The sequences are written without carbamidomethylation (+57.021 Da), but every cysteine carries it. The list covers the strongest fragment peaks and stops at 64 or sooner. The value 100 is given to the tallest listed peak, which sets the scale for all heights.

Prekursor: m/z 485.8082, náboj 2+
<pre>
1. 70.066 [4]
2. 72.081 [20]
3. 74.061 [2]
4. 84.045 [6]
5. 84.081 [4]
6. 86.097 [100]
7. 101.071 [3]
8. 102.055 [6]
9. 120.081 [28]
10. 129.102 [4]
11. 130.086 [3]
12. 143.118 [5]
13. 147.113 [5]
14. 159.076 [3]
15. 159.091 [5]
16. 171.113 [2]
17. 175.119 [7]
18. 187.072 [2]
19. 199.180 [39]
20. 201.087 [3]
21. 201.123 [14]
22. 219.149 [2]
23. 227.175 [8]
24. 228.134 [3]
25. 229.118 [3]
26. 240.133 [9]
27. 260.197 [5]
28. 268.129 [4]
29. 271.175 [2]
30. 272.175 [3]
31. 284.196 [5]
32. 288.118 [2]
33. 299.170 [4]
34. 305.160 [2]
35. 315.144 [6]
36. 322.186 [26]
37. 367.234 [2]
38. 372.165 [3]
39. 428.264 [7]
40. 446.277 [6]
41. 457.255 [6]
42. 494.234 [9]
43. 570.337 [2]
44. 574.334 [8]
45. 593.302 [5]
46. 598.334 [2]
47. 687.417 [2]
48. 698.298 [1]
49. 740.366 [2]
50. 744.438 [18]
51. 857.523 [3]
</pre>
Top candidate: LLGIGAWLK, 99%
PTMs: none; Chemical formula: C48H79N11O10; Precursor error: +0.7 ppm; Intensity explained: 57%; Bonds covered: 7 of 8; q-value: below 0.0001; Protein match: alpha-L-fucosidase (PTTT1_LOCUS23447, A0A8J9TM94); Taxon: Phaeodactylum tricornutum; Observed mass: 969.602 Da; Order taken from the database: G5-A6
Peak annotations:
84.081	immonium K-NH3
86.097	immonium L/I
129.102	y1-H2O
130.086	y1-NH3
143.118	LG-CO internal
147.113	y1
159.091	immonium W
171.113	LG internal
199.180	a2
227.175	b2
228.134	GIG internal
260.197	y2
284.196	b3
299.170	GIGA internal
315.144	GAW internal
428.264	y3-H2O
446.277	y3
574.334	y5
687.417	y6
744.438	y7
857.523	y8

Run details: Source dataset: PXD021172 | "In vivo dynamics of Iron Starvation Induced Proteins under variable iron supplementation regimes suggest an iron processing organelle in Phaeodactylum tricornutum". Taxon: Phaeodactylum tricornutum. Recorded for this sample: material: cells. Proteins were proteolysed with trypsin. Acquisition was done on Q Exactive Plus.